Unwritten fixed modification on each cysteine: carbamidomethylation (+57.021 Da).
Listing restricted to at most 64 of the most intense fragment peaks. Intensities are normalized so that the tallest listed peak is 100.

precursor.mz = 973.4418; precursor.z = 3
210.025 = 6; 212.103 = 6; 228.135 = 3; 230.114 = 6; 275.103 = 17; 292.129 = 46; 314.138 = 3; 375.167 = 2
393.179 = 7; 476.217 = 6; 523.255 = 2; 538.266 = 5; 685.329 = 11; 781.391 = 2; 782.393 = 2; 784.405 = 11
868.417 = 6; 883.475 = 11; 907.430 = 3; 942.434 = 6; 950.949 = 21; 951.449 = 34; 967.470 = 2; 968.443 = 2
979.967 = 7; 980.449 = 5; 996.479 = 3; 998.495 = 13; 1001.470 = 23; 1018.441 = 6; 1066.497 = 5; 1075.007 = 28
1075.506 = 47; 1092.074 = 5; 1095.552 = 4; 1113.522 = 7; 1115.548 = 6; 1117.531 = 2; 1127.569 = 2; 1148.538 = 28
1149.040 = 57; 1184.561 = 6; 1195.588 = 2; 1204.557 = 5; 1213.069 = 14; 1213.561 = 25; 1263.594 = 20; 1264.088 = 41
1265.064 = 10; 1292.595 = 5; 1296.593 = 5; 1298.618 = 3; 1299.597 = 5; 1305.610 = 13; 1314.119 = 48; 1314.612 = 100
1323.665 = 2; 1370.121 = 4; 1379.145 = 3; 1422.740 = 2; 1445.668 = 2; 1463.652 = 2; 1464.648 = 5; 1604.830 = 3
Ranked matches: {"YQTTEFFTPSRDFNADDVVFSFER": "90%"}
Molecular formula: C133H184N32O43; Calculated mass: 2917.3195 Da; Precursor error: -5.5 ppm; Backbone bonds with an ion: 16 of 23; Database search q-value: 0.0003; Neutral mass: 2917.304 Da
Fragment assignments:
210.025 = 6 (?); 212.103 = 6 (int(QT-H2O)); 228.135 = 3 (?); 230.114 = 6 (int(QT)); 275.103 = 17 (b2-NH3); 292.129 = 46 (b2); 314.138 = 3 (?); 375.167 = 2 (b3-H2O)
393.179 = 7 (b3); 476.217 = 6 (b4-H2O); 523.255 = 2 (?); 538.266 = 5 (y4); 685.329 = 11 (y5); 781.391 = 2 (?); 782.393 = 2 (?); 784.405 = 11 (y6)
868.417 = 6 (?); 883.475 = 11 (y7); 907.430 = 3 (?); 942.434 = 6 (y16-NH3++); 950.949 = 21 (y16++); 951.449 = 34 (y16++ 13C); 967.470 = 2 (?); 968.443 = 2 (?)
979.967 = 7 (?); 980.449 = 5 (?); 996.479 = 3 (?); 998.495 = 13 (y8); 1001.470 = 23 (y17++); 1018.441 = 6 (b8); 1066.497 = 5 (y18-NH3++); 1075.007 = 28 (y18++)
1075.506 = 47 (y18++ 13C); 1092.074 = 5 (?); 1095.552 = 4 (?); 1113.522 = 7 (y9); 1115.548 = 6 (?); 1117.531 = 2 (?); 1127.569 = 2 (?); 1148.538 = 28 (y19++)
1149.040 = 57 (y19++ 13C); 1184.561 = 6 (y10); 1195.588 = 2 (?); 1204.557 = 5 (y20-NH3++); 1213.069 = 14 (y20++); 1213.561 = 25 (y20++ 13C); 1263.594 = 20 (y21++); 1264.088 = 41 (y21++ 13C)
1265.064 = 10 (?); 1292.595 = 5 (?); 1296.593 = 5 (?); 1298.618 = 3 (y11); 1299.597 = 5 (b22-NH3++); 1305.610 = 13 (y22-NH3++); 1314.119 = 48 (y22++); 1314.612 = 100 (y22++ 13C)
1323.665 = 2 (?); 1370.121 = 4 (?); 1379.145 = 3 (?); 1422.740 = 2 (?); 1445.668 = 2 (y12); 1463.652 = 2 (?); 1464.648 = 5 (?); 1604.830 = 3 (?)

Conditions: Proteolytic enzyme: trypsin. The spectra were recorded on Q Exactive.